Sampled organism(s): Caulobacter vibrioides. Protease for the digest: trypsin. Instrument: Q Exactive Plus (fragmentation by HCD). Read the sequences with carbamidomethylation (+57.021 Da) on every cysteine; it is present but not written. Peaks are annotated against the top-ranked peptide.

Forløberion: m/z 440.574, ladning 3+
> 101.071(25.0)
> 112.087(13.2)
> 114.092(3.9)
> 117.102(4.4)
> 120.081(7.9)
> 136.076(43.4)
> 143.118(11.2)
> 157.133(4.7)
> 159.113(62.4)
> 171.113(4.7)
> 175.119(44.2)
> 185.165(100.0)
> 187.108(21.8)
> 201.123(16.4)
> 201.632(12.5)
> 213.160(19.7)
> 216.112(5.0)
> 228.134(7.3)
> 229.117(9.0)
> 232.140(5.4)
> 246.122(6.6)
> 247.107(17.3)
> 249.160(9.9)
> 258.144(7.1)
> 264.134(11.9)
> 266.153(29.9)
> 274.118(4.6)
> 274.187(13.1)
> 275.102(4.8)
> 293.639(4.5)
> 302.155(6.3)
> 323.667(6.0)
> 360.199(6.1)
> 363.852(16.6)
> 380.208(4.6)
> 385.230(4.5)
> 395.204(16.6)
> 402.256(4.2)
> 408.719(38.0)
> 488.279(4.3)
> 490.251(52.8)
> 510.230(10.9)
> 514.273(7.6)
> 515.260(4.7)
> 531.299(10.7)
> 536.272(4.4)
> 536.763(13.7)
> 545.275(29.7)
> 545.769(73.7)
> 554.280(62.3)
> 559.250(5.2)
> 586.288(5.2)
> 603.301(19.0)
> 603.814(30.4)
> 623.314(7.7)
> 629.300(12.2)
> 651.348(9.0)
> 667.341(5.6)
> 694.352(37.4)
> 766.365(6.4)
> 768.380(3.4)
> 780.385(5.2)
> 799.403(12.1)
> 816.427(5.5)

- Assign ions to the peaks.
  101.071 [immonium Q], 112.087 [immonium R-NH3], 136.076 [immonium Y], 143.118 [GL-CO internal], 171.113 [GL internal], 175.119 [y1], 185.165 [a2], 201.123 [LD-CO internal], 201.632 [y3(2+)], 213.160 [b2], 228.134 [VQ internal], 229.117 [LD internal], 266.153 [y4(2+)], 323.667 [y5(2+)], 380.208 [y6(2+)], 385.230 [y3-NH3], 402.256 [y3], 408.719 [y7(2+)], 490.251 [y8(2+)], 514.273 [y4-NH3], 531.299 [y4], 545.275 [y9-H2O(2+)], 545.769 [y9-NH3(2+)], 554.280 [y9(2+)], 603.814 [y10(2+)], 629.300 [y5-NH3], 799.403 [y7-NH3], 816.427 [y7]

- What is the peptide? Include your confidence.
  {"LVQYGLDEARR": "high"}
Further peaks fit a co-eluting peptide: SVALDYGR (2+, m/z 440.73): 187.108 [b2], 232.140 [y2], 258.144 [b3], 395.204 [y3], 510.230 [y4], 623.314 [y5], 694.352 [y6]